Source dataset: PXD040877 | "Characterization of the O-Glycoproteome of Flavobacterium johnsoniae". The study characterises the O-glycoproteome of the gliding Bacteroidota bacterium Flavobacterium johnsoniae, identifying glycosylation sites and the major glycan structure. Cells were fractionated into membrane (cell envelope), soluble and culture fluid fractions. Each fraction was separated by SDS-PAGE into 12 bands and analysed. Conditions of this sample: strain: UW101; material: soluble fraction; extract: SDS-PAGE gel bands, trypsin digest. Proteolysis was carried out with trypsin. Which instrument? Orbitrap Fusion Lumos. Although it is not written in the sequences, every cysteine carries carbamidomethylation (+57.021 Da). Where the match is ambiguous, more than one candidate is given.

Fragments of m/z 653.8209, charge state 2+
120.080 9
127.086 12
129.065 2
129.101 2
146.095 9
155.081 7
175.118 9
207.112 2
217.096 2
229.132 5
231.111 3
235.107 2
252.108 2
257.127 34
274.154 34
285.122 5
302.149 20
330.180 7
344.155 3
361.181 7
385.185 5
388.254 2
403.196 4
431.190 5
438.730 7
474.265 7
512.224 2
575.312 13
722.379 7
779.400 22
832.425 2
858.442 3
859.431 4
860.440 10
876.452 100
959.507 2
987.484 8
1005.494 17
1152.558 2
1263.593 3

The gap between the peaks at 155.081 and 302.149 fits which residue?
A residue mass of 147.068, that of phenylalanine (F), matches the observed gap of 147.068.

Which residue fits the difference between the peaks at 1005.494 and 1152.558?
The spacing of 147.064 matches phenylalanine (F), whose residue mass is 147.068.

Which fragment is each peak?
* 120.08 = F immonium
* 127.09 = a1
* 155.08 = b1
* 175.12 = y1
* 274.15 = a2
* 285.12 = b2-NH3
* 302.15 = b2
* 344.16 = y3-NH3
* 361.18 = y3
* 403.20 = a3
* 431.19 = b3
* 438.73 = y8++
* 474.27 = y4
* 575.31 = y5
* 722.38 = y6
* 779.40 = y7
* 858.44 = y8-H2O
* 859.43 = y8-NH3
* 876.45 = y8
* 987.48 = y9-H2O
* 1005.49 = y9
* 1152.56 = y10

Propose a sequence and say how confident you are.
{"(+26.02)-QFEPGFTLGER": "90%"}

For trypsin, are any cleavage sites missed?
None were missed.

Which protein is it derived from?
Ferredoxin--NADP reductase (Fjoh_1507, A5FJT9), residues 75 to 85.

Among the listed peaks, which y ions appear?
y1, y3, y4, y5, y6, y7, y8, y9 and y10.

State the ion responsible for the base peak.
m/z: 876.452 | Ion: y8 | Description: the last 8 residues (PGFTLGER), charge 1+